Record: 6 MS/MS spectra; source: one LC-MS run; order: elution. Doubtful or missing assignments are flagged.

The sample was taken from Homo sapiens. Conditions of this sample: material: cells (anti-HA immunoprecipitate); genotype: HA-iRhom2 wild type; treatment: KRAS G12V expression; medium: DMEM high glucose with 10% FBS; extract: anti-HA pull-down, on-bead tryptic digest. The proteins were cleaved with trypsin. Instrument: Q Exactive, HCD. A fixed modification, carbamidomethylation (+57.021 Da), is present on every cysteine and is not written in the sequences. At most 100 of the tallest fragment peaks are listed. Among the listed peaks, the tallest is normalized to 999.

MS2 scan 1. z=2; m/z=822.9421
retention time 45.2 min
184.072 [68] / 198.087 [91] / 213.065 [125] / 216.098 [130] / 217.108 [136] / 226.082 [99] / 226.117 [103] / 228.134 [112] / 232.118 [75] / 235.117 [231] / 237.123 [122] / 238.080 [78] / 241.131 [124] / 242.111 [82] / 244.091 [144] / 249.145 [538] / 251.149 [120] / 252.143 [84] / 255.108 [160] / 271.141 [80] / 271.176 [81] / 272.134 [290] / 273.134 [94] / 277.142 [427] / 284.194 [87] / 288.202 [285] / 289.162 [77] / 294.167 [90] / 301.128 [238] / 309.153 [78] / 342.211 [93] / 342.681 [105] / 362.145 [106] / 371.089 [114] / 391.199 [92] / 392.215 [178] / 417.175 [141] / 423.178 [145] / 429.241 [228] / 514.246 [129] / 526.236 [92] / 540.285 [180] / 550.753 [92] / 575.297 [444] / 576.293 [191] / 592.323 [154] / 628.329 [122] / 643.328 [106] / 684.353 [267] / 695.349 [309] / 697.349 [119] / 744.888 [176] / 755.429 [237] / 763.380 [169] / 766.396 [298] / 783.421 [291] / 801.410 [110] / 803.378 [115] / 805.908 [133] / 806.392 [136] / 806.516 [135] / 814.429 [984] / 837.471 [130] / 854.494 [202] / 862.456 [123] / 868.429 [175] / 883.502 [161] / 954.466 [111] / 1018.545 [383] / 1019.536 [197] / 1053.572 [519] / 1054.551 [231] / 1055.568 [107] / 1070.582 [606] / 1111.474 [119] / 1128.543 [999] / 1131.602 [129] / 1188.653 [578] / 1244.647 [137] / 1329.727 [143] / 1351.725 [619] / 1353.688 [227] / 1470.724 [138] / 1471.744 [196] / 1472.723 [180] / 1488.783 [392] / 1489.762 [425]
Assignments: 289.16 [y2] | 592.32 [y4] | 763.38 [y6] | 862.46 [y7] | 1018.55 [y9] | 1188.65 [y11] | 1351.73 [y12] | 1488.78 [y13] | 744.89 [y13(2+)] | 294.17 [b2] | 514.25 [b4] | 684.35 [b6] | 783.42 [b7] | 392.22 [b7(2+)] | 1053.57 [b10] | 272.13 [y2-NH3] | 575.30 [y4-NH3] | 1471.74 [y13-NH3] | 277.14 [b2-NH3] | 766.40 [b7-NH3] | 429.24 [a3] | 755.43 [a7] | 814.43 [precursor-NH3(2+)] | 228.13 [internal GLG] | 271.14 [internal VGN] | 362.15 [internal GNW[+3.9949]] | 391.20 [internal YGLG]
Candidate sequences:
1) RHYGLGVVGNW[+3.9949]LNR (prob. 90%)
Formula: C73H113N25O19 | Calculated monoisotopic mass: 1643.8645 Da | Share of listed intensity explained: 43% | From protein: Inactive rhomboid protein 2 (RHBDF2, Q6PJF5) | Location: 367-380 | Species: Homo sapiens | Order not shown by the fragments: G9-N10, W11-L12, N13-R14

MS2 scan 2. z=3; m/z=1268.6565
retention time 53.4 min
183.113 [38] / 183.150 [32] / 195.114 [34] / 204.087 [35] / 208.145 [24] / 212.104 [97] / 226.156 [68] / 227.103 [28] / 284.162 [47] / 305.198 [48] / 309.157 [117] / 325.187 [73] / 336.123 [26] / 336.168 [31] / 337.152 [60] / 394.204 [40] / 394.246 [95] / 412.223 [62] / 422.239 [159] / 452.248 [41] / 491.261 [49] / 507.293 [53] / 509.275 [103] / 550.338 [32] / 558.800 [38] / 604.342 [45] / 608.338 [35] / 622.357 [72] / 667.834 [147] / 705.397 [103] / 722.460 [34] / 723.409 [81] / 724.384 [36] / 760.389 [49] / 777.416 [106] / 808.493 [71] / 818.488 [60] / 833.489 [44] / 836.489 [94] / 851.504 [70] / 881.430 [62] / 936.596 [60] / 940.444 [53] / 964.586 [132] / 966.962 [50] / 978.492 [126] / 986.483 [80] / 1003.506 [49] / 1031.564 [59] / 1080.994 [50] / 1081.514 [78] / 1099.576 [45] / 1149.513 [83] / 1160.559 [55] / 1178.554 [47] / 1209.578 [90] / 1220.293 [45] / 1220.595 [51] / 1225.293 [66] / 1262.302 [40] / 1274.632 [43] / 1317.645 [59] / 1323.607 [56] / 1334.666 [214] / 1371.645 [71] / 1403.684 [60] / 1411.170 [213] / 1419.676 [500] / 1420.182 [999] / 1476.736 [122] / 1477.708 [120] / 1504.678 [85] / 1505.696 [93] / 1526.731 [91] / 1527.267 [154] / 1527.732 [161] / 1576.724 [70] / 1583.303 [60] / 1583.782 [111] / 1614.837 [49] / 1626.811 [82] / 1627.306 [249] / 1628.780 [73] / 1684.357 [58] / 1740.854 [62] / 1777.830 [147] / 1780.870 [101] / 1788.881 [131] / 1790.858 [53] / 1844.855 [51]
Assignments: 777.42 [y6] | 1003.51 [y8] | 558.80 [y9(2+)] | 1334.67 [y11] | 667.83 [y11(2+)] | 1080.99 [y19(2+)] | 1209.58 [y21(2+)] | 1419.68 [y25(2+)] | 1526.73 [y27(2+)] | 1583.30 [y28(2+)] | 1626.81 [y29(2+)] | 1788.88 [y32(2+)] | 226.16 [b2] | 550.34 [b5] | 851.50 [b8] | 964.59 [b9] | 760.39 [y6-NH3] | 986.48 [y8-NH3] | 1099.58 [y9-NH3] | 1317.65 [y11-NH3] | 1411.17 [y25-NH3(2+)] | 208.15 [b2-H2O] | 305.20 [b3-H2O] | 833.49 [b8-H2O] | 1262.30 [precursor-NH3(3+)] | 309.16 [internal PPN] | 325.19 [internal PNL] | 412.22 [internal PNLS] | 422.24 [internal PPNL] | 452.25 [internal PPEK] | 509.28 [internal PPNLS] | 622.36 [internal PPNLSI] | 1420.18 [y25(2+) 13C] | 1627.31 [y29(2+) 13C]
Candidate sequences:
1) KPPNLSITIPPPEKETQAPGEQDSMLPEGFQNRR selected as M+2 (prob. 85%)
Formula: C165H265N47O54S | Calculated monoisotopic mass: 3800.9156 Da | Share of listed intensity explained: 53% | From protein: Inactive rhomboid protein 2 (RHBDF2, Q6PJF5) | Location: 23-56 | Species: Homo sapiens | Order not shown by the fragments: K1-P2, P3-L5, P10-E13, K14-E15, T16-D23, S24-M25, P27-E28, G29-R34

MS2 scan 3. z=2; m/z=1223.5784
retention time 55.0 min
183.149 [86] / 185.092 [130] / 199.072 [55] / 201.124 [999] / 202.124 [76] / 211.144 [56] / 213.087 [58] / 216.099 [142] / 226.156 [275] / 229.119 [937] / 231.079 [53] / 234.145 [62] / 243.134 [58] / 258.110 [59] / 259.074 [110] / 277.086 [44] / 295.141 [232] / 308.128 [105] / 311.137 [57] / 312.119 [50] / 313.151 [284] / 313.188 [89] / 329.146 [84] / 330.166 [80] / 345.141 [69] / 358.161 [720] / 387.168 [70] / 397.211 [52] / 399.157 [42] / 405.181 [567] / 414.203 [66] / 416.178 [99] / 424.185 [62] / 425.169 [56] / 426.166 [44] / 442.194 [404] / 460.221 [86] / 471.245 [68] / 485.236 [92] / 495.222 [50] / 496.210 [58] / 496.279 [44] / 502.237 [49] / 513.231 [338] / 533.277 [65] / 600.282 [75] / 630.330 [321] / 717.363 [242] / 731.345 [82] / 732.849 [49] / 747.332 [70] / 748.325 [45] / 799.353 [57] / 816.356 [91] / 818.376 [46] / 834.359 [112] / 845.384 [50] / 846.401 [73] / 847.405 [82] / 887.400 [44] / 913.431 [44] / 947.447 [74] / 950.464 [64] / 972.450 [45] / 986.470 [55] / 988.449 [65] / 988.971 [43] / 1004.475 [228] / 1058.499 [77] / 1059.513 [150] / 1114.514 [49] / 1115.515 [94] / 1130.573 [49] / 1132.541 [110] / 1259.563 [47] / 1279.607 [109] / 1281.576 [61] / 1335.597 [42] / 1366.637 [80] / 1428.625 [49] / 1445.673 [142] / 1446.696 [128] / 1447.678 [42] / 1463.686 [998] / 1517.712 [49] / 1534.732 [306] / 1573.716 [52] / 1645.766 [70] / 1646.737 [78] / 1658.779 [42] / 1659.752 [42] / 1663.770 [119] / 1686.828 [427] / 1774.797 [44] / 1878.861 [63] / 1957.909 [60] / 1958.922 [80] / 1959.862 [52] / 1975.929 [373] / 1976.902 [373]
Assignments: no ion series assigned
Candidate sequences: unknown

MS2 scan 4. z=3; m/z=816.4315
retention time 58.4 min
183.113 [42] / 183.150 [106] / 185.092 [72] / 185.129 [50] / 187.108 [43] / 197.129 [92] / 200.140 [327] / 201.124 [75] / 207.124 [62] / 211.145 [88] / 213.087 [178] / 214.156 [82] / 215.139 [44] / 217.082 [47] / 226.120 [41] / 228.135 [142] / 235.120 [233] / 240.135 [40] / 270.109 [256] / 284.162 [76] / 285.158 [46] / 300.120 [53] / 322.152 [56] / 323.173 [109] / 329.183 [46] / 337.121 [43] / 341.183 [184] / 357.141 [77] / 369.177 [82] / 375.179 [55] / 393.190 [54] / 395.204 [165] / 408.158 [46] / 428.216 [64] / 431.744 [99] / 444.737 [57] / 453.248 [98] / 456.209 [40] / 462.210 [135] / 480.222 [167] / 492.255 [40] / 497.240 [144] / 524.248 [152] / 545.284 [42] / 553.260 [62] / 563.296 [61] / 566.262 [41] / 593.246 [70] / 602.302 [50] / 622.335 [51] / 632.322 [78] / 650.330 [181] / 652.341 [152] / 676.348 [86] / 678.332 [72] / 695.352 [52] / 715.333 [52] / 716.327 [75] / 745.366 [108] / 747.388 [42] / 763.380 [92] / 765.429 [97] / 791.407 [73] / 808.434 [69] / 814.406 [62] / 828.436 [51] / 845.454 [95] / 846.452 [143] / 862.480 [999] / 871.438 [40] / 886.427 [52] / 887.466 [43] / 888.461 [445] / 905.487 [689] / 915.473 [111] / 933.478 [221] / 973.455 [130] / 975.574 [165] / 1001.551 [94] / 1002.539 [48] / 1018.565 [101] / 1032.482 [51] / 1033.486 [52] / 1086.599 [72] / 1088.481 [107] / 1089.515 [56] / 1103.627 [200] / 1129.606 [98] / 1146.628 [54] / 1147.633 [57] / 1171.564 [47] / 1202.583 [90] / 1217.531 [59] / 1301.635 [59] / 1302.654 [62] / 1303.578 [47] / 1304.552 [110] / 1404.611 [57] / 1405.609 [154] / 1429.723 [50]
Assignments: 395.20 [y3] | 524.25 [y4] | 695.35 [y5] | 808.43 [y6] | 905.49 [y7] | 453.25 [y7(2+)] | 1018.57 [y8] | 1146.63 [y9] | 492.26 [b5] | 563.30 [b6] | 650.33 [b7] | 747.39 [b8] | 846.45 [b9] | 933.48 [b10] | 1202.58 [b13] | 1301.64 [b14] | 1429.72 [b15] | 678.33 [y5-NH3] | 791.41 [y6-NH3] | 887.47 [y7-H2O] | 888.46 [y7-NH3] | 444.74 [y7-NH3(2+)] | 1001.55 [y8-NH3] | 1129.61 [y9-NH3] | 545.28 [b6-H2O] | 632.32 [b7-H2O] | 828.44 [b9-H2O] | 915.47 [b10-H2O] | 763.38 [b16-NH3(2+)] | 622.34 [a7] | 270.11 [internal PDG] | 284.16 [internal SPV] | 285.16 [internal GVQ] | 300.12 [internal SPD] | 322.15 [internal PHS] | 357.14 [internal SPDG] | 369.18 [internal PDGV] | 393.19 [internal PHSA] | 480.22 [internal PHSAS] | 497.24 [internal PDGVQ] | 553.26 [internal PVSPDG] | 1147.63 [y9 13C]
Candidate sequences:
1) GIPHSASPVSPDGVQIPLK[+43.0058]EYGR (prob. 90%)
Formula: C108H171N31O34 | Calculated monoisotopic mass: 2446.2605 Da | Share of listed intensity explained: 44% | From protein: Inactive rhomboid protein 2 (RHBDF2, Q6PJF5) | Location: 319-341 | Species: Homo sapiens | Order not shown by the fragments: G1-S5, P11-G13, Y21-R23

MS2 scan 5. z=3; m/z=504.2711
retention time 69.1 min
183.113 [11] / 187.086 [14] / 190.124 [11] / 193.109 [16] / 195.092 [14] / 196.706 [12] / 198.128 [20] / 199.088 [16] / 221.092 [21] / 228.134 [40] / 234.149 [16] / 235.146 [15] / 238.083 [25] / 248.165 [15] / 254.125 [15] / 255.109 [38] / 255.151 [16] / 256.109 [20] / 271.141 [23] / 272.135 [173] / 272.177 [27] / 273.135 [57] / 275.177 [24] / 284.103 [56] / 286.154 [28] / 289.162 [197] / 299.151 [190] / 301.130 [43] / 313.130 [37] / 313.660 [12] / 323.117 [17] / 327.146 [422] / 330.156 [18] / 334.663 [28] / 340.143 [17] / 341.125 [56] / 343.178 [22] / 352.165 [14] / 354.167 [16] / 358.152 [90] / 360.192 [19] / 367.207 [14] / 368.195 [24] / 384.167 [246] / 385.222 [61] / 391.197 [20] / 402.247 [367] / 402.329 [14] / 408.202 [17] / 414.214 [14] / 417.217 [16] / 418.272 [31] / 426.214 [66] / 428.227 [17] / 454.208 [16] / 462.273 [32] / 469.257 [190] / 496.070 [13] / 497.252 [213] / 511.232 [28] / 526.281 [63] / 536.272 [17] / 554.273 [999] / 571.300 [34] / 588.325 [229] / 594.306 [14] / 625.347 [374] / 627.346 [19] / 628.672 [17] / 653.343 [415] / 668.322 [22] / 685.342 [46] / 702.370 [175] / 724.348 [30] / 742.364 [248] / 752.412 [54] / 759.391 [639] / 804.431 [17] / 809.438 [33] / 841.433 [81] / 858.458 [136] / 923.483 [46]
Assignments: 289.16 [y2] | 402.25 [y3] | 588.33 [y4] | 702.37 [y5] | 759.39 [y6] | 858.46 [y7] | 327.15 [b2] | 384.17 [b3] | 497.25 [b4] | 554.27 [b5] | 653.34 [b6] | 752.41 [b7] | 809.44 [b8] | 923.48 [b9] | 272.14 [y2-NH3] | 385.22 [y3-NH3] | 571.30 [y4-NH3] | 286.15 [y4-NH3(2+)] | 685.34 [y5-NH3] | 343.18 [y5-NH3(2+)] | 742.36 [y6-NH3] | 841.43 [y7-NH3] | 299.15 [a2] | 469.26 [a4] | 526.28 [a5] | 625.35 [a6] | 221.09 [internal YG] | 228.13 [internal LN] | 271.14 [internal VGN] | 273.14 [internal NW-CO] | 301.13 [internal NW] | 358.15 [internal GNW] | 391.20 [internal YGLG] | 414.21 [internal NWL]
Candidate sequences:
1) [+26.0157]-HYGLGVVGNWLNR (prob. 25%)

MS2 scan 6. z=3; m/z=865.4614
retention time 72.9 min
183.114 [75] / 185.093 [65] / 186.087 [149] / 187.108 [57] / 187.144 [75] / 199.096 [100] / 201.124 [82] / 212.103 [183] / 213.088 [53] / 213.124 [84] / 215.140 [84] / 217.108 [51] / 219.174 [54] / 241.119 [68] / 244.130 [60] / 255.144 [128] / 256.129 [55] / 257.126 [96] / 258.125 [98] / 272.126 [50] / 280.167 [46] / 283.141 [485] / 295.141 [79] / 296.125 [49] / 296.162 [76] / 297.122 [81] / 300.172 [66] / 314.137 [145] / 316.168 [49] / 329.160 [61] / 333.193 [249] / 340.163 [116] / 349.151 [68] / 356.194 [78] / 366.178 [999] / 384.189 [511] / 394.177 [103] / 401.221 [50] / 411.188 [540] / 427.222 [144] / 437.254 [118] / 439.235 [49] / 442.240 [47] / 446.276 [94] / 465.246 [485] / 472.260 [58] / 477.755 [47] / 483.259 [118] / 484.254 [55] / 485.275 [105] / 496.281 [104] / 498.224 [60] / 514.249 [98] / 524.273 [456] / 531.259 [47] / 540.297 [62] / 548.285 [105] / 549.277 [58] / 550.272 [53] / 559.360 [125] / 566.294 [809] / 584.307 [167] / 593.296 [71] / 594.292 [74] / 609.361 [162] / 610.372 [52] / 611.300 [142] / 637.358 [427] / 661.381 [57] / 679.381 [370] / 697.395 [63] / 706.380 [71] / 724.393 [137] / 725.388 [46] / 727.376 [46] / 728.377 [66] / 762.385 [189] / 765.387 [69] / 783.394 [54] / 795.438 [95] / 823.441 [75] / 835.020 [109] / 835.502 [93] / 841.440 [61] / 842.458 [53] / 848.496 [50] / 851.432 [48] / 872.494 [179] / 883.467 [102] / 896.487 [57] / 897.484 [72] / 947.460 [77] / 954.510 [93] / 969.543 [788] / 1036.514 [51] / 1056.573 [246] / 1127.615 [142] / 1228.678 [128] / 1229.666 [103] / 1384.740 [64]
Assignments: 333.19 [y2] | 446.28 [y3] | 559.36 [y4] | 872.49 [y7] | 969.54 [y8] | 485.28 [y8(2+)] | 1056.57 [y9] | 1127.62 [y10] | 1228.68 [y11] | 1384.74 [y13] | 283.14 [b3] | 384.19 [b4] | 483.26 [b5] | 584.31 [b6] | 697.40 [b7] | 883.47 [b8] | 954.51 [b9] | 316.17 [y2-NH3] | 366.18 [b4-H2O] | 465.25 [b5-H2O] | 566.29 [b6-H2O] | 679.38 [b7-H2O] | 255.14 [a3] | 356.19 [a4] | 183.11 [internal TV-H2O] | 185.09 [internal SP] | 186.09 [internal GQ] | 187.14 [internal TI-CO] | 201.12 [internal TV] | 215.14 [internal TI] | 256.13 [internal ASP] | 257.13 [internal AAN] | 258.13 [internal WA] | 296.13 [internal PTD-H2O] | 296.16 [internal PPT] | 300.17 [internal IW] | 314.14 [internal PTD] | 329.16 [internal WAA] | 401.22 [internal TIW] | 411.19 [internal PPTD] | 427.22 [internal PTDL] | 472.26 [internal TIWA] | 524.27 [internal PPTDL] | 637.36 [internal PPTDLI]
Candidate sequences:
1) [+26.0157]-AGQTVTIWAANAGVTASPPTDLIWK (prob. 90%)
Calculated monoisotopic mass: 2593.3540 Da | Share of listed intensity explained: 68% | From protein: Lamin-B1 (LMNB1, P20700) | Location: 492-516 | Species: Homo sapiens | Order not shown by the fragments: A1-Q3, A10-A12, G13-V14, P19-D21, W24-K25